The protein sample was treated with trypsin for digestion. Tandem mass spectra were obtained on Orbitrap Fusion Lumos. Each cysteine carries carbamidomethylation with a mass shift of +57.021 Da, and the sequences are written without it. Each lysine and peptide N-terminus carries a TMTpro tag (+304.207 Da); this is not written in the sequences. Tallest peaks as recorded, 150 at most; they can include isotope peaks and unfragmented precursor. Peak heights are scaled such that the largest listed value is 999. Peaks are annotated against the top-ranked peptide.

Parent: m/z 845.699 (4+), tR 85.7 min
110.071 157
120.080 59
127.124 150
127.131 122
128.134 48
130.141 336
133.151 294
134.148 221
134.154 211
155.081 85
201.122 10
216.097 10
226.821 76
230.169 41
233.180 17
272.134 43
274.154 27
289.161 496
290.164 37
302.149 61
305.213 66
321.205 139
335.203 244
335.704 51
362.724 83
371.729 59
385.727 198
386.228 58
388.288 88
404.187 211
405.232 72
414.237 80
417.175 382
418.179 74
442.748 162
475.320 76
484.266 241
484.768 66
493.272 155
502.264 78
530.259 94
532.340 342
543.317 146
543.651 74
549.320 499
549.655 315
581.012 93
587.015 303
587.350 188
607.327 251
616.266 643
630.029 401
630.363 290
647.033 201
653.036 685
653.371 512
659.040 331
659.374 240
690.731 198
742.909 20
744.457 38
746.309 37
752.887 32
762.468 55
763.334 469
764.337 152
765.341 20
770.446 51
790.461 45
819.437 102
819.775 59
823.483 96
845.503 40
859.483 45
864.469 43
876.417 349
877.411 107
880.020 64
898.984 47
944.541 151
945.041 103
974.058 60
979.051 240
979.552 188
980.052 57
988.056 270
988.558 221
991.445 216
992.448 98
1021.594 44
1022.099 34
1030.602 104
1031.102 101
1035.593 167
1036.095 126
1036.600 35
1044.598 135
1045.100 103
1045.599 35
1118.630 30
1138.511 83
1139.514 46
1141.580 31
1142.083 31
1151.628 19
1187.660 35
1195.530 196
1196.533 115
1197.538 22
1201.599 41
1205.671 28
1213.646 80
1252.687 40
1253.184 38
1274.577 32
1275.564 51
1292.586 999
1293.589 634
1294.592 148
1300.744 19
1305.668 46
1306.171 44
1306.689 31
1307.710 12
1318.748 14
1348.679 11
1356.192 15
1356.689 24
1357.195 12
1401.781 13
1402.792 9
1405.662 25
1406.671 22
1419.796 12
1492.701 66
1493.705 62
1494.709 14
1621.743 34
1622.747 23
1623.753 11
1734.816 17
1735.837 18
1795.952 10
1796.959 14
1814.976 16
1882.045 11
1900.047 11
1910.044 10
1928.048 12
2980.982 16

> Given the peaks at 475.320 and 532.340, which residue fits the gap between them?
Gap of 57.020 observed, consistent with residue mass 57.021 for glycine (G).

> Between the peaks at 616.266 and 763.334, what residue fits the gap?
Subtraction gives 147.068, which matches the residue mass of phenylalanine (F) (147.068).

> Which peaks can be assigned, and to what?
H immonium 110.07; F immonium 120.08; tag reporter 127.12; tag reporter 127.13; tag reporter 128.13; tag reporter 130.14; tag reporter 133.15; tag reporter 134.15; tag reporter 134.15; internal PG 155.08; internal SI 201.12; internal TGG 216.10; y2-NH3 272.13; y2 289.16; y2 isotope 290.16; internal PGF 302.15; whole tag 305.21; b4++ 335.20; b4++ isotope 335.70; b5++ 385.73; b5++ isotope 386.23; y3 404.19; b6-H2O++ 405.23; b6++ 414.24; internal PGFD 417.18; internal PGFD isotope 418.18; b7++ 442.75; b2 475.32; b8-H2O++ 484.27; b8-H2O++ isotope 484.77; b8++ 493.27; internal PGFDI 530.26; b3 532.34; b11+++ 549.32; b11+++ isotope 549.66; b12+++ 587.02; b12+++ isotope 587.35; b10++ 607.33; y5 616.27; b13+++ 630.03; b13+++ isotope 630.36; b14+++ 659.04; b14+++ isotope 659.37; y6-NH3 746.31; internal TLDK 762.47; y6 763.33; y6 isotope 764.34; y6 2nd isotope 765.34; b5 770.45; internal DKLE 790.46; b11++ 823.48; y7 876.42; b12++ 880.02; b13++ 944.54; b13++ isotope 945.04; b14-H2O++ 979.05; b14-H2O++ isotope 979.55; b14-H2O++ 2nd isotope 980.05; b14++ 988.06; b14++ isotope 988.56; y8 991.45; y8 isotope 992.45; b15-H2O++ 1035.59; b15-H2O++ isotope 1036.10; b15-H2O++ 2nd isotope 1036.60; b15++ 1044.60; b15++ isotope 1045.10; b15++ 2nd isotope 1045.60; y9 1138.51; y9 isotope 1139.51; y17++ 1141.58; y17++ isotope 1142.08; y10 1195.53; y10 isotope 1196.53; y10 2nd isotope 1197.54; b10 1213.65; b19++ 1252.69; b19++ isotope 1253.18; y11-H2O 1274.58; y11-NH3 1275.56; y11 1292.59; y11 isotope 1293.59; y11 2nd isotope 1294.59; y21++ 1305.67; y21++ isotope 1306.17; y22++ 1356.19; y22++ isotope 1356.69; y22++ 2nd isotope 1357.20; y12 1405.66; y12 isotope 1406.67; y13 1492.70; y13 isotope 1493.71; y13 2nd isotope 1494.71; y14 1621.74; y14 isotope 1622.75; y14 2nd isotope 1623.75; y15 1734.82

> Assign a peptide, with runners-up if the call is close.
GLGHTGGTLDKLESIPGFDIFPDDNR
Assignment confidence: secure, 99%
Other contenders: none

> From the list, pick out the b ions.
b2, b3, b4, b5, b6, b7, b8, b10, b11, b12, b13, b14, b15 and b19.

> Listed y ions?
y2, y3, y5, y6, y7, y8, y9, y10, y11, y12, y13, y14, y15, y17, y21 and y22.